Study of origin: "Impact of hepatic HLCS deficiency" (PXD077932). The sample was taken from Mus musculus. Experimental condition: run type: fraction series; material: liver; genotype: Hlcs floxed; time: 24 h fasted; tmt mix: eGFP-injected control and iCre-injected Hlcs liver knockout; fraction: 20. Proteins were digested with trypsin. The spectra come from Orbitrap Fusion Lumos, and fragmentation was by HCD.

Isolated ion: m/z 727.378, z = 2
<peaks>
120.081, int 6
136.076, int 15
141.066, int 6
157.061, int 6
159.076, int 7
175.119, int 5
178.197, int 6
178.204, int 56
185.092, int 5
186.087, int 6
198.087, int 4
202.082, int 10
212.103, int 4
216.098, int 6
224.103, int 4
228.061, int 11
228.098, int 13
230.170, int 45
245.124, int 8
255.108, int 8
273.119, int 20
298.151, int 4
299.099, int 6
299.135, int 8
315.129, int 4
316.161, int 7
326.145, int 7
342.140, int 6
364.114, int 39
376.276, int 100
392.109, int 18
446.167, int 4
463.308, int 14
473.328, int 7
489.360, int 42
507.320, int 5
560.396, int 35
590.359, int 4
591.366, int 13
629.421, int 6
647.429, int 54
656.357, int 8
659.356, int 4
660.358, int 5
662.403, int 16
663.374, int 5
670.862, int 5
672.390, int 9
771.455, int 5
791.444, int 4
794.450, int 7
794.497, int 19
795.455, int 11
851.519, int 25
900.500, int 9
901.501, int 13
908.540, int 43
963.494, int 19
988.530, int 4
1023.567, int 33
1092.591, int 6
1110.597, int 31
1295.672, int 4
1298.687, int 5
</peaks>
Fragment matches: {"376.276": "y1+", "489.360": "y2+", "560.396": "y3+", "647.429": "y4+", "794.497": "y5+", "851.519": "y6+", "908.540": "y7+", "1023.567": "y8+", "1110.597": "y9+", "1295.672": "y12+", "159.076": "b2+", "216.098": "b3+", "273.119": "b4+", "629.421": "y4-H2O+", "1092.591": "y9-H2O+", "141.066": "b2-H2O+", "198.087": "b3-H2O+", "255.108": "b4-H2O+", "326.145": "b5-H2O+", "245.124": "a4+", "186.087": "int GGA", "202.082": "int SGG", "120.081": "imm. F", "230.170": "cleaved tag"}
Match: ASGGASDGGFSAIK[+229.1629] (confident, 99%)
PTMs: a TMT 6/10/11-plex tag on K14 | Chemical formula: C59[13C]4H101N16[15N]O22 | Monoisotopic mass: 1452.7412 Da | Share of listed intensity explained: 57% | Cleavages seen: 12 of 13 | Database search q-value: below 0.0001 | Protein: Proline dehydrogenase 1, mitochondrial (Prodh, Q9WU79) | Precursor neutral mass: 1452.741 Da